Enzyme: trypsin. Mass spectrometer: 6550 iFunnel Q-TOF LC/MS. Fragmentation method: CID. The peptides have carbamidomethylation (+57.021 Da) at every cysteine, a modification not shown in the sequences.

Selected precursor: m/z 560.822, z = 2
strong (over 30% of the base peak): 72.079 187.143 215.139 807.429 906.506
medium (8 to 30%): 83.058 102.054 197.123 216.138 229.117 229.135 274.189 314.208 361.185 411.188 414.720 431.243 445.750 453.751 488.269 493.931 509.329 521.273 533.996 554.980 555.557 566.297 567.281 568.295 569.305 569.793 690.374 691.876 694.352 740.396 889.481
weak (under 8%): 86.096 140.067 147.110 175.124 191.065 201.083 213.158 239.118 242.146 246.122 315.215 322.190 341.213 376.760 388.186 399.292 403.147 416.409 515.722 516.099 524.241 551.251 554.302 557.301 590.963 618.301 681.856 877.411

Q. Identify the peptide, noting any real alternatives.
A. TIVLQYEVR
Reliability: 0.99

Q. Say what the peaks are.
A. a2 at 187.143; imm V at 72.079; y7 at 906.506; b2 at 215.139; y6 at 807.429; b3 at 314.208; y4 at 566.297; y5 at 694.352; imm E at 102.054; y7(2+) at 453.751; y2 at 274.189; EV internal at 229.117; y7-NH3 at 889.481; IV internal at 213.158; imm L/I at 86.096